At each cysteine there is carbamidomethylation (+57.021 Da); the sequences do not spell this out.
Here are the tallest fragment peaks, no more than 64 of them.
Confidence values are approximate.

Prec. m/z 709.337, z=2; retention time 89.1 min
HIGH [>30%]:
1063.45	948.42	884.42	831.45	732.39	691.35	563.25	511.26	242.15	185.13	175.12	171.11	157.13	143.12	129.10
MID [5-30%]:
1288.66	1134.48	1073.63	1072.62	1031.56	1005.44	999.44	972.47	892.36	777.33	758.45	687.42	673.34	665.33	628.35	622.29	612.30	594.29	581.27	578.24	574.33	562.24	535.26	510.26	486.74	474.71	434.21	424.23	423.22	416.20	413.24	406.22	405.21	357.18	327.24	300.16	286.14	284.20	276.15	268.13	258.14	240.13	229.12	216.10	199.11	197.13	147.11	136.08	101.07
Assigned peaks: y1 175.12; y4 578.24; y6 777.33; y7 892.36; y8 1005.44; y9 1134.48; b2 185.13; b3 284.20; b4 413.24; a2 157.13; imm. Q 101.07
Peptide: AIVEIDQAQCDR
P(correct): 90%
Calculated mass: 1416.6667 Da | Matched intensity: 15% | Bond coverage: 7 of 11 | Stretches of unproven order: A1-I2, Q7-A8, Q9-D11

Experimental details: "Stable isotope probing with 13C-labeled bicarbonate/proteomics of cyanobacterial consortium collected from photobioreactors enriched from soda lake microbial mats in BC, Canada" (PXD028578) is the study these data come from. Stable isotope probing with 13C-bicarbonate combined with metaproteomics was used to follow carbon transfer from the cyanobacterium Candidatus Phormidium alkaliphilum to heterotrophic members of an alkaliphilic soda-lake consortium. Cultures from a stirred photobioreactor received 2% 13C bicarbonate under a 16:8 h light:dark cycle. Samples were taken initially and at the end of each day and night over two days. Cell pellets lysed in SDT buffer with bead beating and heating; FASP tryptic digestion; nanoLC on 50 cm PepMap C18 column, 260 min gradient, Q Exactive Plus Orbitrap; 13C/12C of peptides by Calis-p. Conditions of this sample: organism: cyanobacterial consortium (Candidatus Phormidium alkaliphilum with heterotrophic bacteria); material: cell pellet; treatment: 13C-bicarbonate (2% 13C); setting: stirred photobioreactor, 16:8 h light:dark. The protein sample was treated with trypsin for digestion. These are HCD spectra.